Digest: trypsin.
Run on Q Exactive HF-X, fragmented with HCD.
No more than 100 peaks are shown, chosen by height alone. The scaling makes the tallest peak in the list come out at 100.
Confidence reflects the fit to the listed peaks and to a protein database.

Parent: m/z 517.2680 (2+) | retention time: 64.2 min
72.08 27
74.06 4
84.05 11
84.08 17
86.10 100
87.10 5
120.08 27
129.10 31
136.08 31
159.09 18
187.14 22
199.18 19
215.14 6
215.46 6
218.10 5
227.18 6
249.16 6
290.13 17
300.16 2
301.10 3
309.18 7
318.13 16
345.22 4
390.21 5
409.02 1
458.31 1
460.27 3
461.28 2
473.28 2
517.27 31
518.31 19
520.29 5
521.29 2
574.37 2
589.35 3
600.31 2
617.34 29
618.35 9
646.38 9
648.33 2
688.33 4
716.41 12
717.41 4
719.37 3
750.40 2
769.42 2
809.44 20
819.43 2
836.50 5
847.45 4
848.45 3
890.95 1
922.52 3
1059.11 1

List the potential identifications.
WMVPPTFR
Match confidence: 0.99
Lower-ranked matches: none

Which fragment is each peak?
* 517.27 = parent 2+
* 617.34 = y5
* 120.08 = imm(F)
* 72.08 = imm(V)
* 159.09 = imm(W)
* 290.13 = a2
* 318.13 = b2
* 716.41 = y6
* 618.35 = y5 isotope
* 309.18 = y5 2+
* 520.29 = y4
* 74.06 = imm(T)
* 847.45 = y7
* 717.41 = y6 isotope
* 600.31 = y5-NH3
* 521.29 = y4 isotope

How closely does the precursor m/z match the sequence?
Computed m/z 517.2680, giving -0.1 ppm error.

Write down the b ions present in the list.
b2.